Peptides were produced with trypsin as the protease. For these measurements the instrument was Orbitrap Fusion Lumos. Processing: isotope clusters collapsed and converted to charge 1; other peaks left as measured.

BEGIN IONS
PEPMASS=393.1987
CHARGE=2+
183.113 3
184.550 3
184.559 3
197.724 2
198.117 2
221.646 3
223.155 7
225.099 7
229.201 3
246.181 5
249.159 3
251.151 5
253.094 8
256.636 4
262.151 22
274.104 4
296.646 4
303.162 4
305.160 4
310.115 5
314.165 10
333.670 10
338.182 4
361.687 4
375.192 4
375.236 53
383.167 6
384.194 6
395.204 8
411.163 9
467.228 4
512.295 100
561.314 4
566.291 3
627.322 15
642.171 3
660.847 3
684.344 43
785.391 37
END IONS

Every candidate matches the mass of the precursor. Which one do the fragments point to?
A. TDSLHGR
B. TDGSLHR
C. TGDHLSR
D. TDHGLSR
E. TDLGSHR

C, peptide TGDHLSR. b and y ions matched: 1 for A, 3 for B, 8 for C, 4 for D and 1 for E.

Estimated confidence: almost certain, 99%
Identified fragments: {"y2": 262.15, "y3": 375.24, "y4": 512.30, "y5": 627.32, "y5^2": 314.17, "y6": 684.34, "b3": 274.10, "b4": 411.16, "y5-H2O^2": 305.16, "y6-H2O^2": 333.67, "a4": 383.17, "precursor-H2O^2": 384.19, "precursor": 785.39, "int(HL-CO)": 223.16, "int(DH-CO)": 225.10, "int(HL)": 251.15, "int(DH)": 253.09, "int(GDH)": 310.12, "int(HLS)": 338.18}